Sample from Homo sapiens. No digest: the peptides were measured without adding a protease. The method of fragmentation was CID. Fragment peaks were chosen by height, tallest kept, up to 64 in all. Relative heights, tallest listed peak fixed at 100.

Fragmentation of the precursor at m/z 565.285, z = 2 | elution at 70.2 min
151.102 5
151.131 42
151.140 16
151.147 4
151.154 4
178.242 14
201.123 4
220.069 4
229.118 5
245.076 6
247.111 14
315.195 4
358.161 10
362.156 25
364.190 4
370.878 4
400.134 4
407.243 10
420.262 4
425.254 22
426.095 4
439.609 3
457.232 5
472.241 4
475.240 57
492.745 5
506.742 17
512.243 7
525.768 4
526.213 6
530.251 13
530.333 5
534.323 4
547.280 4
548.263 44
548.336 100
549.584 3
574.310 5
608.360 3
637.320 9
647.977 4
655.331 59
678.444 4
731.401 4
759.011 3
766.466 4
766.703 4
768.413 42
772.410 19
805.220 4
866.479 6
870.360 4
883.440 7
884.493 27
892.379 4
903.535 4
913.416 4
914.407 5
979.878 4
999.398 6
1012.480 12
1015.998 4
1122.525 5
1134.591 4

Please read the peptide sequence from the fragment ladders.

Taking the precursor at m/z 565.285 with its charge of 2+, we get a neutral mass of 1128.555 Da.

y ions read from the C-terminal end; the starting point is water plus a proton (19.018):
y? 362.156: +343.138 = residues not identified by this step
y? 475.240: +113.084 = L/I
y? 574.310: +99.070 = V
y? 772.410: +198.100 = a gap that may be P + T (this step gives no order)
From the final y ion to the whole peptide (MH+): 357.15 = residues not identified by this step

Reading from the N-terminal end, the b series starts at a proton (1.007):
b2 229.118: +228.111 = a gap that may be D + L/I, or E + V, or M + P (this step gives no order)
b3 358.161: +129.043 = E
b? 655.331: +297.170 = residues not identified by this step
b? 768.413: +113.082 = L/I
b? 883.440: +115.027 = D
b? 1012.480: +129.040 = E
How far from the last b ion to MH+ minus water? 99.07 = V

From these steps alone: [228.111]E[198.100]VLDEV. Leu and Ile weigh the same, so both are written L.

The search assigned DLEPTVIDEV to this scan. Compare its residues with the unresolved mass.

DL accounts for the 228.111 gap (calc. 228.111).
PT accounts for the 198.100 gap (calc. 198.100).
The peptide's calculated mass is 1128.555 Da.

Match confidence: 99%
What each peak is:
201.12,a(2)
229.12,b(2)
358.16,b(3)
362.16,y(3)
457.23,y(4)-H2O
475.24,y(4)
574.31,y(5)
637.32,b(6)-H2O
655.33,b(6)
768.41,b(7)
772.41,y(7)
883.44,b(8)
1012.48,b(9)